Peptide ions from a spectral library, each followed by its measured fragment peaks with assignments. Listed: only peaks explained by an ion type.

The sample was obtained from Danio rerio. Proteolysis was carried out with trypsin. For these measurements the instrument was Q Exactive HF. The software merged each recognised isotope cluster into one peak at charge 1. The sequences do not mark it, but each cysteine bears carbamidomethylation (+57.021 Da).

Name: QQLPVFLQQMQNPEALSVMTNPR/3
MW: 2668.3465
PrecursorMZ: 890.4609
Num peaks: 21
239.11 90 b2-H2O
240.10 205 b2-NH3
257.13 282 b2
272.17 197 y2
298.14 200 int PEA
352.20 86 b3-H2O
359.20 100 y6(2+)
370.21 206 b3
411.22 151 int PEAL
549.31 135 b5-NH3
618.31 369 y5
713.40 262 b6
717.36 306 y6
804.40 651 y7
917.48 272 y8
988.53 211 y9
1117.55 239 y10
1198.61 136 y21-NH3(2+)
1214.63 999 y11
1328.66 352 y12
1456.73 126 y13
Estimated confidence: 0.90

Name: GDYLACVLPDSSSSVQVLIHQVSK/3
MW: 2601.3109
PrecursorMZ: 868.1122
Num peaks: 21
234.15 49 y2
331.14 122 int ACV
336.12 261 b3
373.19 35 int CVL
421.21 20 a4
444.23 45 int LACV
449.20 51 b4
461.27 39 y4
598.33 134 y5
711.41 52 y6
779.33 20 b7
824.50 104 y7
846.94 28 y16-H2O(2+)
912.50 141 y17(2+)
923.58 22 y8
1042.05 36 y19(2+)
1051.62 41 y9
1237.72 41 y11
1710.91 999 y16
1923.03 70 y18
2154.10 112 y20
Estimated confidence: 0.99